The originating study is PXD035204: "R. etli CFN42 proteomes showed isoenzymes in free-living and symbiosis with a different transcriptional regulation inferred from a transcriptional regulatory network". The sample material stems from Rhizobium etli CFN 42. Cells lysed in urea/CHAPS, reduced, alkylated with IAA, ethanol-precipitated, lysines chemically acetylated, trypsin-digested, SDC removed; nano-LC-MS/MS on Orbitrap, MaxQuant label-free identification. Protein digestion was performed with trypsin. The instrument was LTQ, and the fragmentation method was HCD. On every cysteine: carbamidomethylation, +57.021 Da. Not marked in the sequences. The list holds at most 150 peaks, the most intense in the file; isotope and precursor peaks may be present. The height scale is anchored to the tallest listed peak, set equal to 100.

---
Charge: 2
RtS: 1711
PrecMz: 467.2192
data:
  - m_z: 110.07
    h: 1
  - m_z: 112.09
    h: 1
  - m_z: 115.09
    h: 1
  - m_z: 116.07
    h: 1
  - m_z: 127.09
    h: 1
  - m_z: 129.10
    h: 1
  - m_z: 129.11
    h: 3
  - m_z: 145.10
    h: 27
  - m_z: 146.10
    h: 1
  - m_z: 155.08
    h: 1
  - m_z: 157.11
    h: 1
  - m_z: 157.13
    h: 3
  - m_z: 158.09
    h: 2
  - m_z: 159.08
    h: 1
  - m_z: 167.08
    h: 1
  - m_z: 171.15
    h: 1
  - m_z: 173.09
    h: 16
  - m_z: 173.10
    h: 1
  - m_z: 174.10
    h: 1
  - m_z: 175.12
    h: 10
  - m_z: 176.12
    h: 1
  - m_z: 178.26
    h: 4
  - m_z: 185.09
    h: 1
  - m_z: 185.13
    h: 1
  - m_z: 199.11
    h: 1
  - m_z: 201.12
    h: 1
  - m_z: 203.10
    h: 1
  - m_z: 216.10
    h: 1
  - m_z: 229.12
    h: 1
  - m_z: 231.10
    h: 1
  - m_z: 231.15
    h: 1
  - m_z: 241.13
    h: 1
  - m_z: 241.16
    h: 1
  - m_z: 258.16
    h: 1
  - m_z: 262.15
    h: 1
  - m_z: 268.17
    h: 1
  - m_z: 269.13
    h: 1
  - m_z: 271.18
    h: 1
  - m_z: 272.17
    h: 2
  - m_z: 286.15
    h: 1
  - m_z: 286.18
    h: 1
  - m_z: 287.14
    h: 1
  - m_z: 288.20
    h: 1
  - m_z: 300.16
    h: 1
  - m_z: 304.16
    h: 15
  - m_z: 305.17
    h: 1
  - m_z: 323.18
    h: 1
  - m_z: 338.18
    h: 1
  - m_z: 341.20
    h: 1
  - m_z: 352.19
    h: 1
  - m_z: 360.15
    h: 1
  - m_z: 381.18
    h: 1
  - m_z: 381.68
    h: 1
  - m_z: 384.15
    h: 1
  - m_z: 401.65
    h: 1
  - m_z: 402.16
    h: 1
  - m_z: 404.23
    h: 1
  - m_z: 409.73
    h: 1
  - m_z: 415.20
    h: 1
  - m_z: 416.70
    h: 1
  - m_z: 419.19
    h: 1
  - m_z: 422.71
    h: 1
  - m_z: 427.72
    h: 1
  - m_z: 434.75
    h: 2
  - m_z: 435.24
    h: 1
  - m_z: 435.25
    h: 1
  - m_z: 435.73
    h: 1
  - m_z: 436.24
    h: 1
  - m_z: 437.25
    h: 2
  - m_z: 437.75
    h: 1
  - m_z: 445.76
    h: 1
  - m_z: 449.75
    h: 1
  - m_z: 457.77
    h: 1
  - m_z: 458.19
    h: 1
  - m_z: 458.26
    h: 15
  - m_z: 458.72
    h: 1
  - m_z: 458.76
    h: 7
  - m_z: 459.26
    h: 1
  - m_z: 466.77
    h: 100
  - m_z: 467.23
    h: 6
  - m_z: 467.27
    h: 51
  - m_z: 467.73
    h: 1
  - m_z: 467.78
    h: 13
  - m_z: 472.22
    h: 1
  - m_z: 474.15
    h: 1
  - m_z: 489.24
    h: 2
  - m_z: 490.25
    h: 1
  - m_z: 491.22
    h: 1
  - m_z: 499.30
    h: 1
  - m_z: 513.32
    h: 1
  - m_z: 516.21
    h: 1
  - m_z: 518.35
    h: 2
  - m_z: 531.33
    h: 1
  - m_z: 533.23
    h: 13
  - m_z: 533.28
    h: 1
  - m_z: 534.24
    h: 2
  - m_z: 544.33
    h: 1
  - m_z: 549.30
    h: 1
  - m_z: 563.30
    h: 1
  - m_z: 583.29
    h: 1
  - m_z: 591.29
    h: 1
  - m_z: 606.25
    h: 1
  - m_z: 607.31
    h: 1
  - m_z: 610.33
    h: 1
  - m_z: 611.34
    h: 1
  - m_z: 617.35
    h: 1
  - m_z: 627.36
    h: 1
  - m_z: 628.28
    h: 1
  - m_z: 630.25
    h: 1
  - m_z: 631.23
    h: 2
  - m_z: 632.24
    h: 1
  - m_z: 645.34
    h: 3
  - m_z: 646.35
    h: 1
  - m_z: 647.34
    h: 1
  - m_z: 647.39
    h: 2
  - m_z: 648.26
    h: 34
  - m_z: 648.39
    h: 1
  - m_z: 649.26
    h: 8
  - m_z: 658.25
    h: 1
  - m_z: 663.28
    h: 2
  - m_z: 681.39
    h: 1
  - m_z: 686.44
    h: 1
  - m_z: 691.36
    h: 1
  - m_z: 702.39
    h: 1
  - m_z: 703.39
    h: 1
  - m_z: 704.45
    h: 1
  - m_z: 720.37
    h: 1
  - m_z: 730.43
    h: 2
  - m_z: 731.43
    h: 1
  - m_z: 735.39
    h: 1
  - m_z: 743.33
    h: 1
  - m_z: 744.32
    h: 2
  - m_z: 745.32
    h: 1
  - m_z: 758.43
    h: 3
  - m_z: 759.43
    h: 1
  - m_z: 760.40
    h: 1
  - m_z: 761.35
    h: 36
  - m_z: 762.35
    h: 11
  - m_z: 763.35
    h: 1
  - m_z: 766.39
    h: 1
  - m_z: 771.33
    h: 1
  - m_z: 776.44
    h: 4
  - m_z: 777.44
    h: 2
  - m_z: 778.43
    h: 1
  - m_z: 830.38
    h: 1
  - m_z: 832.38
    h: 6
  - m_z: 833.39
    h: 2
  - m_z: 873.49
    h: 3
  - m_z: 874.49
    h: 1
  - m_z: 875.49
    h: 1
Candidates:
- TAIDNDER (99%)
Matched intensity: 42%
Protein: Probable 4-hydroxyphenylacetate 3-monooxygenase small chain protein (RHE_CH02268, Q2K7Y8)
Position in protein: 121-128
Taxon: Rhizobium etli
Order taken from the database: none
Peak identities: 761.35 y6, 648.26 y5, 145.10 a2, 173.09 b2, 304.16 y2, 533.23 y4, 762.35 y6 13C, 175.12 y1, 649.26 y5 13C, 832.38 y7, 157.13 internal AI-CO, 158.09 y1-NH3, 534.24 y4 13C, 833.39 y7 13C, 631.23 y5-NH3, 744.32 y6-NH3, 229.12 internal ID, 381.18 y6++, 286.15 y2-H2O, 305.17 y2 13C, 157.11 y1-H2O, 419.19 y3, 516.21 y4-NH3, 146.10 a2 13C, 185.13 internal AI, 201.12 internal ID-CO, 176.12 y1 13C, 112.09 immonium R-NH3, 174.10 b2 13C, 287.14 y2-NH3, 286.18 b3, 632.24 y5-NH3 13C, 381.68 y6++ 13C, 300.16 internal AID, 268.17 b3-H2O, 630.25 y5-H2O, 402.16 y3-NH3, 743.33 y6-H2O, 155.08 b2-H2O, 474.15 internal DNDE, 416.70 y7++, 745.32 y6-NH3 13C, 763.35 y6 13C2